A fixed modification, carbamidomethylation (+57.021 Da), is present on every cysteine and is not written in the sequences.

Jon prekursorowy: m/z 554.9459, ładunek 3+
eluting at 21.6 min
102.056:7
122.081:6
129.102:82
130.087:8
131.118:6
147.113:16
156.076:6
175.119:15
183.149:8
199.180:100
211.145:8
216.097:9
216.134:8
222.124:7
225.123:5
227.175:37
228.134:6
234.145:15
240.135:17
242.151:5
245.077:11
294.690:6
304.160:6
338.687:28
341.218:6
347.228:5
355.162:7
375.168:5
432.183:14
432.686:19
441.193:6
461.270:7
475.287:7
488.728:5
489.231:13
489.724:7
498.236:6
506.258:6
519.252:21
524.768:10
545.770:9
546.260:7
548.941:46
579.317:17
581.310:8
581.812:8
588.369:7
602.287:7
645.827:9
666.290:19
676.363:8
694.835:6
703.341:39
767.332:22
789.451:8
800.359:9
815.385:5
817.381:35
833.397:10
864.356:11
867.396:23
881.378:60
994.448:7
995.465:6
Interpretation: EKDELSKENENLSK, high
Modifications: none
Chemical formula: C68H115N19O29
Backbone bonds with an ion: 9 of 13
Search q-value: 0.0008
Protein's organism: Marchantia polymorpha
Annotated peaks:
* 129.102 = y1-H2O+
* 548.941 = parent-H2O+++
* 703.341 = y12++
* 240.135 = b2-H2O+
* 147.113 = y1+
* 234.145 = y2+
* 833.397 = y7+
* 524.768 = y9++
* 645.827 = y11++
* 130.087 = y1-NH3+
* 216.134 = y2-H2O+
* 581.812 = y10++ iso1
* 581.310 = y10++
* 355.162 = b3-H2O+
* 102.056 = a1+
* 461.270 = y4+
* 694.835 = y12-NH3++
* 815.385 = y7-H2O+
* 347.228 = y3+
Probably mixed in: LLNTM[+15.9949]SQER, 2+, precursor 554.28. Ions: y1+ 175.119, b2+ 227.175, y2+ 304.160, b3+ 341.218, y4+ 519.252, y5+ 666.290, y6+ 767.332, y7+ 881.378

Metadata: The specimen is from Marchantia polymorpha. Recorded for this sample: run type: fraction series; material: thallus with rhizoids; pooled conditions: Tak-1, Tak-2, Mpfer-1, Mpmri-1; extract: strong cation exchange fractionation; fraction: SCX fraction 6. The proteins were cleaved with trypsin. Instrument and fragmentation method: Q Exactive Plus, HCD.